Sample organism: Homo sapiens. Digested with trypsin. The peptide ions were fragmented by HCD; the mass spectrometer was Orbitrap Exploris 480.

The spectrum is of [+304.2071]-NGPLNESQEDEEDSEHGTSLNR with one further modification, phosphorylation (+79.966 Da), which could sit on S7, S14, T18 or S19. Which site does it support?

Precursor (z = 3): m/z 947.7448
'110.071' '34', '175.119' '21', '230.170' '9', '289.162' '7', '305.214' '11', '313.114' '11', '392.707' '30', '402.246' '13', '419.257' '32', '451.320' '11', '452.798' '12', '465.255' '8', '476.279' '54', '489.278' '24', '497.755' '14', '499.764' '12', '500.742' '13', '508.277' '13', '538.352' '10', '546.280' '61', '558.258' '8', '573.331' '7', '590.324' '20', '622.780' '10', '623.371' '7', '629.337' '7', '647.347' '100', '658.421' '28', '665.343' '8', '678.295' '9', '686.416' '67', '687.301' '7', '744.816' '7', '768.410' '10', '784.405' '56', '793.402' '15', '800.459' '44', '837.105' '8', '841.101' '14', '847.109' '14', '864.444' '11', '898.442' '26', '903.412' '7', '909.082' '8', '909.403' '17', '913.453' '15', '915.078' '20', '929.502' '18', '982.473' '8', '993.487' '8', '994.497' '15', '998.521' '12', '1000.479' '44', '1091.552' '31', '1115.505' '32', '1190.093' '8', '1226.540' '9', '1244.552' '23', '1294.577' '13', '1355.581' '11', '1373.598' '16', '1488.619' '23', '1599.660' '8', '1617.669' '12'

The evidence from y9 at 1000.479, y10 at 1115.505 and y13 at 1488.619 fits S7 and not S14. Fits S7, not T18: y6 at 647.347, y7 at 784.405 and y9 at 1000.479. Modification at S7 explains y6 at 647.347, y7 at 784.405 and y9 at 1000.479; modification at S19 does not. site: S7 | peptide: [+304.2071]-NGPLNES[+79.9663]QEDEEDSEHGTSLNR.

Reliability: almost certain, 99%
Peak assignments:
y6 647.347
b4 686.416
y7 784.405
b2 476.279
b5 800.459
y9 1000.479
imm(H) 110.071
y10 1115.505
b1 419.257
y7++ 392.707
a4 658.421
y4 489.278
y13 1488.619
y11 1244.552
y1 175.119
y5 590.324
precursor-H3PO4+++ 915.078
b6 929.502
y12 1373.598
y8 913.453
y9++ 500.742
y3 402.246
b7-H3PO4 998.521
y14 1617.669
y12-H2O 1355.581
whole tag 305.214
y11++ 622.780
y12-H2O++ 678.295
y11-H2O 1226.540
y9-H2O 982.473
y10++ 558.258
y14-H2O 1599.660
b3 573.331
y13++ 744.816
y6-H2O 629.337
y12++ 687.301
y2 289.162